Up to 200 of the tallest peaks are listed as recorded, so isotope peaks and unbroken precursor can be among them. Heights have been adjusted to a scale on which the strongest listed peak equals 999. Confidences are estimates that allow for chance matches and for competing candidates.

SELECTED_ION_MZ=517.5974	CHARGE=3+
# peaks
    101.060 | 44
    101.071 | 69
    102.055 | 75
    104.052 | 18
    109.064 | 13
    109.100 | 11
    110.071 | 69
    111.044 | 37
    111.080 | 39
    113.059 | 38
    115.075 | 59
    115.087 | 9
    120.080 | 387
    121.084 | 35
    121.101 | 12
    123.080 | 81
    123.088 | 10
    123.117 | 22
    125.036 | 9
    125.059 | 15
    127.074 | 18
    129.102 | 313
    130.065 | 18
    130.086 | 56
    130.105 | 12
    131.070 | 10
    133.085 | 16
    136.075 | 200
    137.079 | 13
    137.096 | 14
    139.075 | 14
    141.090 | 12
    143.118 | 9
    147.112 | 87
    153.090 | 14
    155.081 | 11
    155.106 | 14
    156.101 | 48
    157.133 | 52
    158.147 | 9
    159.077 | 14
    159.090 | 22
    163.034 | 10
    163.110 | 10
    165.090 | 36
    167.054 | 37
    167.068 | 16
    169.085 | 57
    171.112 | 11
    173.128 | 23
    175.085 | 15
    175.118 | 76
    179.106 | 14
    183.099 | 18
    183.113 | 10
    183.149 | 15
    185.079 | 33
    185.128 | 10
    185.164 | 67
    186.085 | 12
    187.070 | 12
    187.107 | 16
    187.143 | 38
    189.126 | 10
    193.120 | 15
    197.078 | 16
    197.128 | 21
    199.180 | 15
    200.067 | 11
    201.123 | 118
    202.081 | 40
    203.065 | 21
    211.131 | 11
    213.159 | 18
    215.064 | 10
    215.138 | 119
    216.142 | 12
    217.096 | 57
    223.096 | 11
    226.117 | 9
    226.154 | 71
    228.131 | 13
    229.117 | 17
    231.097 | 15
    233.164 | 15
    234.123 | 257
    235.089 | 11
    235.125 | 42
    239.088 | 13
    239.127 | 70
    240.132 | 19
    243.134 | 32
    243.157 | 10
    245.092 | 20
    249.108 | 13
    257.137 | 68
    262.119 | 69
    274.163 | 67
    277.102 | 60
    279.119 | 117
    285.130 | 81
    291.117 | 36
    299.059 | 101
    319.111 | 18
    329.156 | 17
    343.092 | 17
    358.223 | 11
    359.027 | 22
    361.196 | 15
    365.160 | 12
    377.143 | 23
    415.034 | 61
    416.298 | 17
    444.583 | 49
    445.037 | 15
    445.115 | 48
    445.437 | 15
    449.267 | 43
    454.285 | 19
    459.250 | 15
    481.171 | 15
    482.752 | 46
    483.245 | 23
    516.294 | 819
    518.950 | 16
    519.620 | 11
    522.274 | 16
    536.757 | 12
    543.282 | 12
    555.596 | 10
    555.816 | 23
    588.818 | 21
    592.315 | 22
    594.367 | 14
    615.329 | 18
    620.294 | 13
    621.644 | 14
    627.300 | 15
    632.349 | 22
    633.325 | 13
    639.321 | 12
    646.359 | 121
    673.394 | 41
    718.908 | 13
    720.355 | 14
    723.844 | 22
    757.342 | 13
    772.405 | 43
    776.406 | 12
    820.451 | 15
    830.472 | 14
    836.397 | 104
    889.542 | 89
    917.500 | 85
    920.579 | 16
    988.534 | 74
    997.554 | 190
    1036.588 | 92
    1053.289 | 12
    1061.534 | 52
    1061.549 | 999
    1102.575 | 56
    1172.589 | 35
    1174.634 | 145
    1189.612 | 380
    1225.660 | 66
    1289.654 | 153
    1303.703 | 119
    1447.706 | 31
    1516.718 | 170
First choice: NFDIPKGM(ox)TGIWR 99%
PTMs: oxidation on M8
Precursor error: -0.5 ppm
Bond coverage: 8 of 12
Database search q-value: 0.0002
Protein: Chloride intracellular channel protein 4 (Clic4, Q9QYB1)
Location: 207-219
Taxon: Mus musculus
Precursor neutral mass: 1549.770 Da
Residues whose order the peaks leave open: N1-F2, G7-M8, T9-I11
Explained peaks: Imm-M (104.052) | Imm-F (120.080) | Imm-F 13C (121.084) | Imm-W (159.090) | y(1) (175.118) | a(2) (234.123) | a(2) 13C (235.125) | b(2)-NH3 (245.092) | b(2) (262.119) | y(2) (361.196) | b(3) (377.143) | y(8) 2+ (482.752) | y(9)-H2O 2+ (522.274) | y(5)-NH3 (615.329) | y(5) (632.349) | y(7)-CH4SO (772.405) | y(7) (836.397) | y(9)-CH4SO (997.554) | y(9) (1061.549) | y(10) (1174.634) | y(11)-CH4SO (1225.660) | y(11) (1289.654)

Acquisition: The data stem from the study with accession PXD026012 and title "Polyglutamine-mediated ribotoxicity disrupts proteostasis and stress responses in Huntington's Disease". The study covers Homo sapiens and Mus musculus. Conditions of this sample: method: HCD, Orbitrap MS/MS peak list (MaxQuant). Proteins were subjected to digestion with trypsin. Fragment m/z values are singly charged equivalents where a charge could be assigned, and as recorded otherwise.